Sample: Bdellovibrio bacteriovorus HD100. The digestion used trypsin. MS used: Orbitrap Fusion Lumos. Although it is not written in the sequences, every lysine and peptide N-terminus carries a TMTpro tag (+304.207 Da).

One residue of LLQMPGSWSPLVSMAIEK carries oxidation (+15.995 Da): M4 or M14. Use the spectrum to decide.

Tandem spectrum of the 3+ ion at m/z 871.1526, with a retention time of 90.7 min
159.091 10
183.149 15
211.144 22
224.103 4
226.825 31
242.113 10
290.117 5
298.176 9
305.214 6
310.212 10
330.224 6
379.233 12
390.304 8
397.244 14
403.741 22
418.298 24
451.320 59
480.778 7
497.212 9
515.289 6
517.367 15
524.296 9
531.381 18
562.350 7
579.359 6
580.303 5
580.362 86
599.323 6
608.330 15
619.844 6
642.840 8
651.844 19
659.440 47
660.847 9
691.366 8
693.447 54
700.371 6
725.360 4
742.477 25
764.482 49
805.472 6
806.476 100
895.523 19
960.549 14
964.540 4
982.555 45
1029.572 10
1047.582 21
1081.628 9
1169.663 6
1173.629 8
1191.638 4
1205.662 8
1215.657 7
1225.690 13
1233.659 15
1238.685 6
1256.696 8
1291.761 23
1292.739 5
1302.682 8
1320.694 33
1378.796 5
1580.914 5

LLQM[Oxidation]PGSWSPLVSMAIEK, modified at M4. b4 at 806.476, y6 at 982.555 and b9 at 1320.694 can be matched with the modification on M4, but not with it on M14.

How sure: 0.99
Fragment ions: 806.476 [b4], 580.362 [y2], 451.320 [y1], 693.447 [y3], 764.482 [y4], 659.440 [b3], 982.555 [y6], 1320.694 [b9], 742.477 [b4-CH4SO], 418.298 [b1], 1291.761 [y9], 211.144 [internal PL], 1047.582 [b7], 895.523 [y5], 531.381 [b2], 183.149 [internal PL-CO], 1233.659 [b8], 397.244 [internal SPLV], 960.549 [b6], 1029.572 [b7-H2O], 310.212 [internal PLV], 242.113 [internal PGS], 159.091 [imm W], 1081.628 [y7], 298.176 [internal SPL], 390.304 [a1], 1302.682 [b9-H2O], 1256.696 [b9-CH4SO], 1205.662 [a8], 1215.657 [b8-H2O], 562.350 [y2-H2O], 599.323 [internal PLVSMA], 305.214 [tag ion], 1169.663 [b8-CH4SO], 290.117 [internal SMA], 1378.796 [y10], 224.103 [internal PGS-H2O], 964.540 [y6-H2O]